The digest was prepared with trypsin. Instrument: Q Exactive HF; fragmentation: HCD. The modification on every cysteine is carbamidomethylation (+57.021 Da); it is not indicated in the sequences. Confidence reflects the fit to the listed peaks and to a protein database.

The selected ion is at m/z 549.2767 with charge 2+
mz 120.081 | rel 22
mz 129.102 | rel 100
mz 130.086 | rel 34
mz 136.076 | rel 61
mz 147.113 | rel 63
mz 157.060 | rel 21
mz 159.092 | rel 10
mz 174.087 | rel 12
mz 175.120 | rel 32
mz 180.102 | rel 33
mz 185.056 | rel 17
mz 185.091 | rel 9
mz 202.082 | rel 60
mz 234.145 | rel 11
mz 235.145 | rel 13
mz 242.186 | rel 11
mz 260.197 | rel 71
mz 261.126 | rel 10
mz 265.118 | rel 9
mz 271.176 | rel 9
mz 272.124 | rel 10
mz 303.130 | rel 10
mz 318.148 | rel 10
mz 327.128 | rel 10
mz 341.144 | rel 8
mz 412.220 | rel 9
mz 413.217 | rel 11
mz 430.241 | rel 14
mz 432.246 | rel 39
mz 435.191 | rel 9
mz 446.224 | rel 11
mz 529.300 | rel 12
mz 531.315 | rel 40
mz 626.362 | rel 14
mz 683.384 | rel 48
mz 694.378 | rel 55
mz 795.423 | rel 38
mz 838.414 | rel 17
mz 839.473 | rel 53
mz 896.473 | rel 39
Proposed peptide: SNTTYVGDLK
Match confidence: almost certain, 99%
Runners-up: none
Formula: C47H76N12O18 | Theoretical neutral mass: 1096.5401 Da | Precursor mass error: -1.1 ppm | Bonds covered: 7 of 9 | Measured neutral mass: 1096.539 Da | Residues whose order the peaks leave open: S1-N2, G7-D8
Matched peaks:
129.102  y1-18
130.086  y1-17
136.076  imm Y
147.113  y1
174.087  a2
185.056  b2-17
202.082  b2
242.186  y2-18
260.197  y2
265.118  int. TY
272.124  int. VGD
303.130  b3
432.246  y4
531.315  y5
694.378  y6
795.423  y7
896.473  y8